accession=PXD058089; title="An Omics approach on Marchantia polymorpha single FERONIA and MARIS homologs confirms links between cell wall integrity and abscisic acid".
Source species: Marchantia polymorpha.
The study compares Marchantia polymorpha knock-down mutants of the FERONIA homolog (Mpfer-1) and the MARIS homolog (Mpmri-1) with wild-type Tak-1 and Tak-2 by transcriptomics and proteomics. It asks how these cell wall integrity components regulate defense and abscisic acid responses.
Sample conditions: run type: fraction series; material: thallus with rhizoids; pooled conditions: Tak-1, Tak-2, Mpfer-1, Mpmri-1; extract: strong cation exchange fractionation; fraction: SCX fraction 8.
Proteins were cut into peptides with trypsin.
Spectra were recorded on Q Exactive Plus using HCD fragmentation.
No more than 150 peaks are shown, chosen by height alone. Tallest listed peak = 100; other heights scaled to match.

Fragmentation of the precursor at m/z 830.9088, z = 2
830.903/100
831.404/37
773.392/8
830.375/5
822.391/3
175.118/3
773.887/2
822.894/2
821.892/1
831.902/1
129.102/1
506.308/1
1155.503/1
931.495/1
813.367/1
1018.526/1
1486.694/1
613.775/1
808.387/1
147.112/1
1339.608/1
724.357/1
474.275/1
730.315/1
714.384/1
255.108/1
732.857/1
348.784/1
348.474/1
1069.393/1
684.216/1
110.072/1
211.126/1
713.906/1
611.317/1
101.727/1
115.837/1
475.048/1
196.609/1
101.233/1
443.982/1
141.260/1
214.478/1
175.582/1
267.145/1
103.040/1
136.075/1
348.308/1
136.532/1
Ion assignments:
175.118 → y1 +R
506.308 → y4 +ALF
931.495 → y8
1018.526 → y9 +S
773.392 → y13++
730.315 → b6
1155.503 → b10
613.775 → b11++ +A
1339.608 → b12 +L
1486.694 → b13 +F
255.108 → b2-NH3
821.892 → prec-H2O++
822.391 → prec-NH3++
830.903 → prec++
773.887 → y13++ 13C
822.894 → prec-NH3++ 13C
831.404 → prec++ 13C
831.902 → prec++ 13C2
First choice: DRENQSPAQEALFR (98%)
Calculated mass: 1659.7965 Da
Error: +3.9 ppm
Share of listed intensity explained: 90%
Backbone bonds with an ion: 7 of 13
Neutral mass: 1659.803 Da
Residues whose order the peaks leave open: R2-Q5, P7-E10